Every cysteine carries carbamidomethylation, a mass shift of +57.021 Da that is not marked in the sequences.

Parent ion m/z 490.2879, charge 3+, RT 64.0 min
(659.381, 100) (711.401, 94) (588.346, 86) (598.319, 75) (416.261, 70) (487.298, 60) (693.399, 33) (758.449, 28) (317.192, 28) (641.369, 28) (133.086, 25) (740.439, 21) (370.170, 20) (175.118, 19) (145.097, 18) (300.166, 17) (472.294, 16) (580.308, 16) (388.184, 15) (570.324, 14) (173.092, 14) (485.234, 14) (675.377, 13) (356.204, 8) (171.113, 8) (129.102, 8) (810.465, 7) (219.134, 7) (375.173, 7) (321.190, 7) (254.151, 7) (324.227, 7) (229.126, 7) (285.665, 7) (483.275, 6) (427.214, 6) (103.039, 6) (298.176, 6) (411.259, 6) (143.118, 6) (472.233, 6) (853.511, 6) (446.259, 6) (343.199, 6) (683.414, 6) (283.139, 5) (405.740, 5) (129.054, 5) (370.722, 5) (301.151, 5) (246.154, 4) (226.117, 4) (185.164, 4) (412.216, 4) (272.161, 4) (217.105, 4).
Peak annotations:
- 175.118: y1 +R
- 246.154: y2 +A
- 317.192: y3 +A
- 416.261: y4 +V
- 487.298: y5 +A
- 588.346: y6 +T
- 659.381: y7 +A
- 758.449: y8 +V
- 301.151: b3 +[Formyl]-SGK
- 388.184: b4 +S
- 485.234: b5 +P
- 598.319: b6 +I
- 711.401: b7 +L
- 356.204: b7^2
- 810.465: b8 +V
- 405.740: b8^2
- 229.126: y2-NH3
- 300.166: y3-NH3
- 641.369: y7-H2O
- 321.190: y7-H2O^2
- 740.439: y8-H2O
- 370.722: y8-H2O^2
- 283.139: b3-H2O
- 370.170: b4-H2O
- 580.308: b6-H2O
- 693.399: b7-H2O
- 570.324: a6
- 143.118: int VA-CO
- 145.097: int AT-CO
- 171.113: int VA
- 173.092: int AT
- 254.151: int VAT-H2O
- 272.161: int VAT
- 298.176: int SPI
- 324.227: int PIL
- 343.199: int VATA
- 411.259: int SPIL
Peptide: [Formyl]-SGKSPILVATAVAAR
Confidence: 85%
Also possible: none close
Modifications: formylation on the N-terminus
Mass error: +0.6 ppm
Explained intensity: 86%
Backbone bonds with an ion: 12 of 14
Neutral mass: 1467.842 Da
Order not shown by the fragments: S1-K3

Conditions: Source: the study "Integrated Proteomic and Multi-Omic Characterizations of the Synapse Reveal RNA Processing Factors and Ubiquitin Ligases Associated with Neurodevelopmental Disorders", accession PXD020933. Species in the dataset: Homo sapiens and Mus musculus. Sample details: material: cortex; genotype: wild type; treatment: immunoprecipitation with anti-DDX3X; time: adult; extract: immunoprecipitate. Enzyme used for proteolysis: trypsin. Spectra were recorded on Q Exactive using HCD fragmentation.